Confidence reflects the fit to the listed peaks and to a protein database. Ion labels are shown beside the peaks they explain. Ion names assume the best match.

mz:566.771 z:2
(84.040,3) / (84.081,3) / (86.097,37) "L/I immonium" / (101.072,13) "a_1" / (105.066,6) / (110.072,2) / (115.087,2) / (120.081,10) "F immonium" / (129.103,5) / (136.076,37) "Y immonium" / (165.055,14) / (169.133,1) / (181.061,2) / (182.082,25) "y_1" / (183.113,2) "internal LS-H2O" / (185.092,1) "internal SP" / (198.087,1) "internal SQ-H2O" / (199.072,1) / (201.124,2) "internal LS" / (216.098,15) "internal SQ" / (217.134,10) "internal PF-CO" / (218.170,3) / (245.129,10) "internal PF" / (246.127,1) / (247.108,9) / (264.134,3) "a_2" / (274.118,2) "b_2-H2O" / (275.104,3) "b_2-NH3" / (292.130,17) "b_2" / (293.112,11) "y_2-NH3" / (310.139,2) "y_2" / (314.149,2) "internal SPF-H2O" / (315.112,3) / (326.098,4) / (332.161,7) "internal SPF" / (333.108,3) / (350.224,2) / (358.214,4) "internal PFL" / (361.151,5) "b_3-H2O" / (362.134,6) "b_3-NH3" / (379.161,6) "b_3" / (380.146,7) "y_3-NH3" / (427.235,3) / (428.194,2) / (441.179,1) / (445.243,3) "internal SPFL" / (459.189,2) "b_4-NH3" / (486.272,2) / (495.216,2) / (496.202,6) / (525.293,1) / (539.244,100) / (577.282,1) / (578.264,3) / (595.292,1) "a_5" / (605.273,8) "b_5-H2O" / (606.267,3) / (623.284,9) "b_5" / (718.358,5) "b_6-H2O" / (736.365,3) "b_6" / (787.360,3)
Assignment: QYSPFLSQY
Conf.: secure
Runners-up: none
Modified residues: none
Formula: C54H73N11O16
Matched intensity: 58%
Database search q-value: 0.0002
Organism: Homo sapiens
Measured neutral mass: 1131.527 Da

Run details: Taxon: Homo sapiens. Experimental condition: extract: MHC class I immunoprecipitated peptides. No protease was added before measurement. Instrument used: orbitrap.